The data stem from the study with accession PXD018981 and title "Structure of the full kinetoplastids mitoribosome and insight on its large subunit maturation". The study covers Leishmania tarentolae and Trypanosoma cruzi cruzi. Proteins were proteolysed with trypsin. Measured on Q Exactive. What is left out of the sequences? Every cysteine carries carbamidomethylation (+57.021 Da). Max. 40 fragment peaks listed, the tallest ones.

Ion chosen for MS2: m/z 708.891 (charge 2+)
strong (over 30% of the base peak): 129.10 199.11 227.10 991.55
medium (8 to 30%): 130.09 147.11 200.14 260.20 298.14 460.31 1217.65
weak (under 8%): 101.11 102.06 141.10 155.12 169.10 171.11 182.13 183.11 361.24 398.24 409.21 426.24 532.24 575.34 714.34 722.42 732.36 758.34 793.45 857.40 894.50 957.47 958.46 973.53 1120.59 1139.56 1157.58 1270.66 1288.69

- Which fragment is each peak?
  147.11 y1+ | 260.20 y2+ | 361.24 y3+ | 460.31 y4+ | 575.34 y5+ | 722.42 y6+ | 793.45 y7+ | 894.50 y8+ | 991.55 y9+ | 1120.59 y10+ | 1217.65 y11+ | 1288.69 y12+ | 200.14 b2+ | 426.24 b4+ | 957.47 b9+ | 1157.58 b11+ | 1270.66 b12+ | 129.10 y1-H2O+ | 130.09 y1-NH3+ | 973.53 y9-H2O+ | 182.13 b2-H2O+ | 183.11 b2-NH3+ | 409.21 b4-NH3+ | 1139.56 b11-H2O+ | 101.11 a1+ | 398.24 a4+ | 141.10 internal AP-CO | 169.10 internal AP | 171.11 internal PT-CO | 199.11 internal PT | 227.10 internal PE | 298.14 internal APE | 532.24 internal PTAFD | 102.06 immonium E

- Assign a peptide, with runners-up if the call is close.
    KAPEPTAFDVTLK	99%

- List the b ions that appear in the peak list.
  b2, b4, b9, b11 and b12.